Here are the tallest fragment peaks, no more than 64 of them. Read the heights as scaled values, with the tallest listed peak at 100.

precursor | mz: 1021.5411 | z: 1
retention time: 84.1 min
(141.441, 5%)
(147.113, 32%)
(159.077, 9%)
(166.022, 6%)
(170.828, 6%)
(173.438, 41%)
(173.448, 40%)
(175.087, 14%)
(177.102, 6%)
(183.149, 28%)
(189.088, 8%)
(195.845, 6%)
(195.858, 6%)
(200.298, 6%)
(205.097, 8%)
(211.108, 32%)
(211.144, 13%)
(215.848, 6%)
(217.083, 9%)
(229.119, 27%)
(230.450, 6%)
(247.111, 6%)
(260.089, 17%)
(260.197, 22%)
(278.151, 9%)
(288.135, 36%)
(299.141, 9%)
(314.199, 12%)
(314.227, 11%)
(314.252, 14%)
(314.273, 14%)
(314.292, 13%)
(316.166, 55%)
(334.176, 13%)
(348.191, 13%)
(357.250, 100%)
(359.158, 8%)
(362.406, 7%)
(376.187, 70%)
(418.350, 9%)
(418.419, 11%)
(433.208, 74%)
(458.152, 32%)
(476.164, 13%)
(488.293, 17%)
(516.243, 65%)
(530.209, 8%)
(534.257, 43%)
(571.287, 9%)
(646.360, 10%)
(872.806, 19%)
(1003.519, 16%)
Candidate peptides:
1. LDFSAMLPK 75%
2. LDFSAMPLK 25%
Two adjacent residues could be the other way round.
Neutral mass: 1020.534 Da
Ion assignments under the best match:
147.113	y1
229.119	b2
348.191	a3
357.250	y3
376.187	b3
488.293	y4
516.243	b5-H2O
534.257	b5
646.360	y6

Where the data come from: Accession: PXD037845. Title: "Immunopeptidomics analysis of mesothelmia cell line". Sample source (organism): Homo sapiens. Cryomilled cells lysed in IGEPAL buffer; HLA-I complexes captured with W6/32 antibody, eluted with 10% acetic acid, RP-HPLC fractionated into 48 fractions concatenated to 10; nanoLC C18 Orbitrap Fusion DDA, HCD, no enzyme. No protease was added before measurement. MS/MS acquired on Orbitrap Fusion.